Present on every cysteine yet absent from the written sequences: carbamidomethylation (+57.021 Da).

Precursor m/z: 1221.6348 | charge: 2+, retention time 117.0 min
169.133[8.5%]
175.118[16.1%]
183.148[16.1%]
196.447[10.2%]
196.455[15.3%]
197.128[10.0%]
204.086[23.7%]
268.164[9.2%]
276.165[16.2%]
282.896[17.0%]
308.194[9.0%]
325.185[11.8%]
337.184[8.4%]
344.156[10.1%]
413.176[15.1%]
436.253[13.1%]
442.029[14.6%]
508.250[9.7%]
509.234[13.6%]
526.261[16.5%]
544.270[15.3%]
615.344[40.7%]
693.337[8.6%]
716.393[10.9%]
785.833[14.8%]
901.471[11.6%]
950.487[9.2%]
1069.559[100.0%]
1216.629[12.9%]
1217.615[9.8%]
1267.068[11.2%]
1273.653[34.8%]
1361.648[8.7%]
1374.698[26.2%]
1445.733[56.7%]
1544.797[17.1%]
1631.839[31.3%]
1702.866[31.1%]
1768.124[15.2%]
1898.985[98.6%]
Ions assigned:
mz,ion
169.133,int PV-CO
175.118,y1
197.128,int PV
268.164,int PVA
276.165,y2
344.156,b4
413.176,b5-H2O
526.261,b6-H2O
544.270,b6
615.344,y5
716.393,y6
901.471,y8
1069.559,y10
1216.629,y11
1273.653,y12
1374.698,y13
1445.733,y14
1544.797,y15
1631.839,y16
1702.866,y17
1898.985,y19
Best match: AANSSLPVASVATGFPAGQTPLETR
How sure: 99%
Alternatives: none
Chemical formula: C106H172N30O36; Calculated monoisotopic mass: 2441.2551 Da; Mass error: -0.0 ppm; Intensity explained: 71%; Cleavages seen: 15 of 24; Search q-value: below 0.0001; Protein's organism: Sparus aurata; Order taken from the database: A1-S4, S5-L6, P7-V8, P16-A17, G18-Q19, P21-E23

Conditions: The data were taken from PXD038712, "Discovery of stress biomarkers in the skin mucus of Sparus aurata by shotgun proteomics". The sample originates from Sparus aurata. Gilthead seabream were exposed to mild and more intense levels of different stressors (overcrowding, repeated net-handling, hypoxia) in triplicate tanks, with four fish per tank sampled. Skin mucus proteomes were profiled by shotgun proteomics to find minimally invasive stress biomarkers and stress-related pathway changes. Recorded for this sample: material: skin mucus; treatment: hypoxia. Proteins were subjected to digestion with trypsin. Tandem mass spectra were obtained on Q Exactive.